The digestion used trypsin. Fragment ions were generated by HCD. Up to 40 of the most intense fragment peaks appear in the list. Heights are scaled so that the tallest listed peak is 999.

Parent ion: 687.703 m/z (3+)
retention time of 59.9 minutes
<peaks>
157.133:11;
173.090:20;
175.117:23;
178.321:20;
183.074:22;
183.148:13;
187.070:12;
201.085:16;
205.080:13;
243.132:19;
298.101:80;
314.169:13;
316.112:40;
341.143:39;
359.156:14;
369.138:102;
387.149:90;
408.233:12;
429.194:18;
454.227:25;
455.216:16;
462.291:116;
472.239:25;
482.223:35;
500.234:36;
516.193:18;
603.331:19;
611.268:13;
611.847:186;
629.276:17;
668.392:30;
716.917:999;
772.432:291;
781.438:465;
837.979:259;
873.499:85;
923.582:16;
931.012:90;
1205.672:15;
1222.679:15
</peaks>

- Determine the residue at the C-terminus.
  Arginine [R].

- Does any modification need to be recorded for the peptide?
  None to report.

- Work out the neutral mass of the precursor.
  A neutral mass of 2060.087 Da follows from (m/z − 1.00728) × 3.

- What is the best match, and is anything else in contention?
  EADAIEPIPSDAPTRPILR (prob. 0.99)

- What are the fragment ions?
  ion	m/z
y1	175.117
y8	923.582
y8++	462.291
y11	1222.679
y11++	611.847
y12++	668.392
y13++	716.917
y14++	781.438
y15++	837.979
y16++	873.499
y17++	931.012
b2	201.085
b3	316.112
b4	387.149
b5	500.234
b6	629.276
y11-NH3	1205.672
y11-NH3++	603.331
y14-H2O++	772.432
b2-H2O	183.074
b3-H2O	298.101
b4-H2O	369.138
b5-H2O	482.223
b6-H2O	611.268
a2	173.090
a4	359.156
a5	472.239
internal AD	187.070
internal IE	243.132
internal AIE	314.169
internal DAIE	429.194

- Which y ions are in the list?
  y1, y8, y11, y12, y13, y14, y15, y16 and y17.

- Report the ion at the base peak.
  It is y13++ at m/z 716.917: the last 13 residues (PIPSDAPTRPILR), charge 2+.

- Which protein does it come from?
  Uncharacterized protein (FGENESH: predicted gene_12.259, A0A0K3CMN3, Rhodotorula toruloides), residues 100 to 118.